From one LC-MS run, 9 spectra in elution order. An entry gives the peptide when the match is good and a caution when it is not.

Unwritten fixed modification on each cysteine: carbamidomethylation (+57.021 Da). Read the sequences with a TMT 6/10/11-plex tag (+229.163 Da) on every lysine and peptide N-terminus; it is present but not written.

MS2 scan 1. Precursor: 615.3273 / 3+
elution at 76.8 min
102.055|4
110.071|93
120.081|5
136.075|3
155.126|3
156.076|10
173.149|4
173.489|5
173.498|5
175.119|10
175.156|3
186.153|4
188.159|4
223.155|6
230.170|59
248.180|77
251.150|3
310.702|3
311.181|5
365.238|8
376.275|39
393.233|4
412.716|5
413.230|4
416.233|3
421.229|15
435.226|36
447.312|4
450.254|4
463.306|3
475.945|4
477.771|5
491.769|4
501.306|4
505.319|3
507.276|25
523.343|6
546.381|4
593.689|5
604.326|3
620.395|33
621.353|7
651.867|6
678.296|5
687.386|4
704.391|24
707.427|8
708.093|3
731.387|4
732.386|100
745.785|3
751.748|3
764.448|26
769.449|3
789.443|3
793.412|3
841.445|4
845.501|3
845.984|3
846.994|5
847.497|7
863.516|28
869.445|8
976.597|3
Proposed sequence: no peptide assigned
Seems to contain ions of: YGGPQHIVGSPFK (3+), giving 376.275 -> y1, 450.254 -> b2, 507.276 -> b3, 523.343 -> y2, 604.326 -> b4, 620.395 -> y3, 707.427 -> y4, 732.386 -> b5, 764.448 -> y5, 863.516 -> y6, 869.445 -> b6, 976.597 -> y7

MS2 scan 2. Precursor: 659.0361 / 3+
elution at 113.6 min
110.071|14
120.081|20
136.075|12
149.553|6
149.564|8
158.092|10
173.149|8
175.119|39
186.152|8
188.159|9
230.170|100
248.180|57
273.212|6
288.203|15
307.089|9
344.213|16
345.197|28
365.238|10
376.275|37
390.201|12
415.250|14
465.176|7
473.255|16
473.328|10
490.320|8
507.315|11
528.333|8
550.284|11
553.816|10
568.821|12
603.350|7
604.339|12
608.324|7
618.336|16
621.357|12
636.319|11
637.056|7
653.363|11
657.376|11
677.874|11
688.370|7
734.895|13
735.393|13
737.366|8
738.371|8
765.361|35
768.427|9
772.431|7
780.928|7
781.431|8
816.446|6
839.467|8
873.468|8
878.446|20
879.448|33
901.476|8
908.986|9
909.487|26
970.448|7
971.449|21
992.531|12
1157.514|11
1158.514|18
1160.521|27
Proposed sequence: none found

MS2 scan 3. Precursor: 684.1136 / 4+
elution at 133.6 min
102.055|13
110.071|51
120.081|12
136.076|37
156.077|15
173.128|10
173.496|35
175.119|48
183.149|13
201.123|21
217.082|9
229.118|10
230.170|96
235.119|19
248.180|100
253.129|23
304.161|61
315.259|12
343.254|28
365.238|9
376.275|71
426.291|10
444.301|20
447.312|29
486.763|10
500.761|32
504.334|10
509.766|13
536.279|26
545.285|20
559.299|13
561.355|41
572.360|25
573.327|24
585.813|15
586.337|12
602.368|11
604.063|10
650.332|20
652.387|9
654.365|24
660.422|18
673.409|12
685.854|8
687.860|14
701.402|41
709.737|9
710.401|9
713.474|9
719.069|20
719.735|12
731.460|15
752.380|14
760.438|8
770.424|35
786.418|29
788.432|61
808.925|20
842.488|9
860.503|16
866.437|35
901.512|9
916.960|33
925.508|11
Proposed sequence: none found

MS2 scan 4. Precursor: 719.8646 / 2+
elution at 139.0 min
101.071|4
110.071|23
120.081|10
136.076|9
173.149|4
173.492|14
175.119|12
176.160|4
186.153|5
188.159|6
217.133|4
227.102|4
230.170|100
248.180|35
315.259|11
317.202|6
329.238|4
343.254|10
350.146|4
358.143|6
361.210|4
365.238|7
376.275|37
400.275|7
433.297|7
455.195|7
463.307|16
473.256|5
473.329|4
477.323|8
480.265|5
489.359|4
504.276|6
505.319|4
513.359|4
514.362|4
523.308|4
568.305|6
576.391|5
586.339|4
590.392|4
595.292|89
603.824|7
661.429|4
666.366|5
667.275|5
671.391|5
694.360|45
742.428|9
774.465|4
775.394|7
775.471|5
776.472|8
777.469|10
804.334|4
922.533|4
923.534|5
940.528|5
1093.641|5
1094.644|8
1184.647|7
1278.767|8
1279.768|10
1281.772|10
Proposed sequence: no reliable match

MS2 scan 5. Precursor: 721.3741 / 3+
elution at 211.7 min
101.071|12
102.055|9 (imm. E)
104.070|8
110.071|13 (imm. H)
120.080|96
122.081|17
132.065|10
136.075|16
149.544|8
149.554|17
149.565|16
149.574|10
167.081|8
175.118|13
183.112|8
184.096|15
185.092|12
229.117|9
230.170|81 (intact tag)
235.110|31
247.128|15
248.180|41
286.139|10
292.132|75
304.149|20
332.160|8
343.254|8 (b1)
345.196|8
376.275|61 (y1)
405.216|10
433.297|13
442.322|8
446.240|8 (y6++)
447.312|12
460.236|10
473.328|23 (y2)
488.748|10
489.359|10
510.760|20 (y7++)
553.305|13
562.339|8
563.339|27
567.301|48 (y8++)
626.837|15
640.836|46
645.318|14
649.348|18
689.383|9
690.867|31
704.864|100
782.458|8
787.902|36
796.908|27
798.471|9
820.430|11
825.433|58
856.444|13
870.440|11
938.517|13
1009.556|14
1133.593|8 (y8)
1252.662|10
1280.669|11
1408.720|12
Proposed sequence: LMHMADTIEEGTMPK
Probability: 15%
Lower-ranked matches: DGQGRPASCLRFTSPQR (10%); another sequence or form (75%)

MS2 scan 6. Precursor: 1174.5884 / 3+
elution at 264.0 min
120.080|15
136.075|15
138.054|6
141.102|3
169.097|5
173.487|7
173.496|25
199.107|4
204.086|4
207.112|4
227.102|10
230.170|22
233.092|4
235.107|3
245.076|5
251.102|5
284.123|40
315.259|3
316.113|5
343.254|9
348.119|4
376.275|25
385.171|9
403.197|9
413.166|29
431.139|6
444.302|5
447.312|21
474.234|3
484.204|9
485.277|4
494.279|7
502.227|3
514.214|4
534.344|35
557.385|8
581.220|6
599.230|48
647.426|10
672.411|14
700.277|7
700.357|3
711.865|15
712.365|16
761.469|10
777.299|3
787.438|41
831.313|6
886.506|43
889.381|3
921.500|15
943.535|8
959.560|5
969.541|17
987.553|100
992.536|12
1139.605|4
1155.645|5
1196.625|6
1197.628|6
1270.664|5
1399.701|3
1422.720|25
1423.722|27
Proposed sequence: no peptide assigned

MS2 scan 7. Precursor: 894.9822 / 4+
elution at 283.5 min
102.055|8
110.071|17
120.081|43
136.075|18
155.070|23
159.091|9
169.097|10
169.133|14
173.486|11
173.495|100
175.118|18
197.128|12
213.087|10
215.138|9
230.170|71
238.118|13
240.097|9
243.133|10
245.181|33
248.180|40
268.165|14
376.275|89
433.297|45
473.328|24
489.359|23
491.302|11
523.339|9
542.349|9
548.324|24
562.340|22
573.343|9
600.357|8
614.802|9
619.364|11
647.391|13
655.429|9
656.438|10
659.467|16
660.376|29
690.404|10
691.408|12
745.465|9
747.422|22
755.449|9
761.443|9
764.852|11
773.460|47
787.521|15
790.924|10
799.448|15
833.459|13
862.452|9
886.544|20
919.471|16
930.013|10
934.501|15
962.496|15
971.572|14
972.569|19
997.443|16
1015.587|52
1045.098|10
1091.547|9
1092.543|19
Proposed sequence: no peptide assigned

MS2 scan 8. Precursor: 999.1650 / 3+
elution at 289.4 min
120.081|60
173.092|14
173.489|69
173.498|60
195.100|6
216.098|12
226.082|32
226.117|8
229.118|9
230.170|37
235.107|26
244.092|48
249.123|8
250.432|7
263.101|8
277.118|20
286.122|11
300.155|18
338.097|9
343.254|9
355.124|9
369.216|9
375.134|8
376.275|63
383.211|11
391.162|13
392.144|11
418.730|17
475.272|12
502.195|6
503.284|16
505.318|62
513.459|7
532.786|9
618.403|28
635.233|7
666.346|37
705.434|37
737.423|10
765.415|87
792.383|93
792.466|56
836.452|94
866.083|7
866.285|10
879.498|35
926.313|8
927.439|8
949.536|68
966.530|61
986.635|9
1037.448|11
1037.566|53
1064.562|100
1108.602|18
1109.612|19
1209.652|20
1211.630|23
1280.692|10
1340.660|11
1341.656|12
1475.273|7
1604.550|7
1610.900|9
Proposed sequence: no reliable match

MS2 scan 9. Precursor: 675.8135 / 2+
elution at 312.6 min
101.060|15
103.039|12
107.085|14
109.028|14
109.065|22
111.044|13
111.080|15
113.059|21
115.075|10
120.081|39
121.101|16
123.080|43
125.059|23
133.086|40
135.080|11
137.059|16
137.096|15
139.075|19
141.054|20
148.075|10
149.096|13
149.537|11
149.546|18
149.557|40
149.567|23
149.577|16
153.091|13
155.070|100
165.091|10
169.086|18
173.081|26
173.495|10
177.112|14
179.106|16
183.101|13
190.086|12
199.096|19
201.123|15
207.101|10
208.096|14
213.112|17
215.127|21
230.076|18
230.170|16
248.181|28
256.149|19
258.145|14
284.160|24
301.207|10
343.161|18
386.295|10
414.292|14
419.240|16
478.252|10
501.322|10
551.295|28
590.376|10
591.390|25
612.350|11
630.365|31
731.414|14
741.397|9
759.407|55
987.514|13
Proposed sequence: no reliable match

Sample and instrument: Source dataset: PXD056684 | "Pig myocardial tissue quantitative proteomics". This sample is of Sus scrofa domesticus origin. Sample conditions: strain: Large White; material: myocardial tissue. Digestion: trypsin. Instrument = Orbitrap Fusion; fragmentation = HCD.